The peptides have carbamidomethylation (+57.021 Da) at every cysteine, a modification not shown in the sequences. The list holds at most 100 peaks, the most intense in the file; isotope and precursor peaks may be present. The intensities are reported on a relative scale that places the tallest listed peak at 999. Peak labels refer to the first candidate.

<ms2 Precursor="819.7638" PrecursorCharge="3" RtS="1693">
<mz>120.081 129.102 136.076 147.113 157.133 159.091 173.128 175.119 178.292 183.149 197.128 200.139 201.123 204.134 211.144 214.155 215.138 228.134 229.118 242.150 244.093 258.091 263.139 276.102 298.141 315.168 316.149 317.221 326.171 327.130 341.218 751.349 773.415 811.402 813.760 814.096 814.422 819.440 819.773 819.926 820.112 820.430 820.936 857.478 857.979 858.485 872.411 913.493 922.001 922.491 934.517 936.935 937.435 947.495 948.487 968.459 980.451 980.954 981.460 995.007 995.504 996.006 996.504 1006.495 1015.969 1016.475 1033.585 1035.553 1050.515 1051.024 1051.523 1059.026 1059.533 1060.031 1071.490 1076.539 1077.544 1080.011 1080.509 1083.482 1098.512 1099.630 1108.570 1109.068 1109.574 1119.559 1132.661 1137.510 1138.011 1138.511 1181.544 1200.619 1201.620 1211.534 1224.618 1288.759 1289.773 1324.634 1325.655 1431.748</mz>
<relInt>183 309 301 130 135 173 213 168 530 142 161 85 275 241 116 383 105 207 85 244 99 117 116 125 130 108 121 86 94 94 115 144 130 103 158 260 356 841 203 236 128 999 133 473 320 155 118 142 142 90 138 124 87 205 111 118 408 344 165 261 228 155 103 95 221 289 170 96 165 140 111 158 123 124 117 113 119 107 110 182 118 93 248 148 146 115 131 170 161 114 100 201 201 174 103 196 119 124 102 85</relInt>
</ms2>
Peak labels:
147.11: y1
204.13: y2
317.22: y3
1099.63: y10
1431.75: y13
995.01: y18^2
1108.57: y20^2
242.15: b2
341.22: b3
129.10: y1-18
1050.52: y19-17^2
214.16: a2
813.76: prec-18^3
814.10: prec-17^3
995.50: y18^2 iso1
996.01: y18^2 iso2
996.50: y18^2 iso3
1051.02: y19-17^2 iso1
1051.52: y19-17^2 iso2
1109.07: y20^2 iso1
1109.57: y20^2 iso2
Hits:
#1 QIVQGCNILCATPGRLMDIIGK (good, 90%)
Mass error: -0.3 ppm
Explained intensity: 21%
Organism: Mus musculus
Order taken from the database: Q1-I2, G5-L9, C10-T12, P13-I19

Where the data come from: The sample originates from Mus musculus. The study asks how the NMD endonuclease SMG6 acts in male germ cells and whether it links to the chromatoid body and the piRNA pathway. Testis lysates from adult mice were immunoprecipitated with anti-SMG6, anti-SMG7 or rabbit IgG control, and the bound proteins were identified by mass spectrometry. The sample: material: chromatoid body from testis; genotype: control (Smg6 floxed, Ngn3-Cre negative); extract: DDX4 immunoprecipitation (chromatoid body isolation). The peptides result from digestion with trypsin. Mass spectrometer LTQ Orbitrap Elite, fragmentation HCD.